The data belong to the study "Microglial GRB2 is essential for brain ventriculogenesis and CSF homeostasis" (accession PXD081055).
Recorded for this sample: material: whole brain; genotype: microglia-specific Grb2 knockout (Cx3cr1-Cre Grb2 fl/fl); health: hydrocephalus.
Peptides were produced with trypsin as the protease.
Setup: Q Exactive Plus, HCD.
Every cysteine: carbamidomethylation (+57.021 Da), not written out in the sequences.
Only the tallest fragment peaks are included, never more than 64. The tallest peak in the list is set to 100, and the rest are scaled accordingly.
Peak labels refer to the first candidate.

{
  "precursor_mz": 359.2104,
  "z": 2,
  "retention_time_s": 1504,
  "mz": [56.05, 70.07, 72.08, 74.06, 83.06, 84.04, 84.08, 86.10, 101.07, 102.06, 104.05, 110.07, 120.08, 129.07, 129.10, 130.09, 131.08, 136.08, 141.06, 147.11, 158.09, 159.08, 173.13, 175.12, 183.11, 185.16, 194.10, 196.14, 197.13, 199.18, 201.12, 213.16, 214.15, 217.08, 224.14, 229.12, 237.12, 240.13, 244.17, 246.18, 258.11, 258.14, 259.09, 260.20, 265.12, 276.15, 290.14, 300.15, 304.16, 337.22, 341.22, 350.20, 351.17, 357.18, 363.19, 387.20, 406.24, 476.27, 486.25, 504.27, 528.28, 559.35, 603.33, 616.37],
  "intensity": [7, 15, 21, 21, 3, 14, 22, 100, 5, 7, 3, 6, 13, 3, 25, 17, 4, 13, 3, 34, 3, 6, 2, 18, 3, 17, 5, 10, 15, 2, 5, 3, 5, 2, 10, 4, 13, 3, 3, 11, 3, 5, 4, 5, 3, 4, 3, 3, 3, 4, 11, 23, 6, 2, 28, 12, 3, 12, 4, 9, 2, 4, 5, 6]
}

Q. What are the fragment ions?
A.
mz,ion
147.11,y1 +K
260.20,y2 +L
559.35,y5 +AEV
616.37,y6 +G
159.08,b2 +TG
129.10,y1-H2O
130.09,y1-NH3
141.06,b2-H2O
74.06,a1
131.08,a2
350.20,prec-H2O^2+
258.11,int. GAE
300.15,int. AEV
357.18,int. GAEV
72.08,imm(V)
84.04,imm(E-H2O)
84.08,imm(K-NH3)
86.10,imm(L/I)
102.06,imm(E)

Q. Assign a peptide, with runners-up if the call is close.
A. TGAEVLK - probable, 90%

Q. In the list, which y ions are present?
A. y1, y2, y5 and y6.

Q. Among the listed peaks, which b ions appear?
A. b2.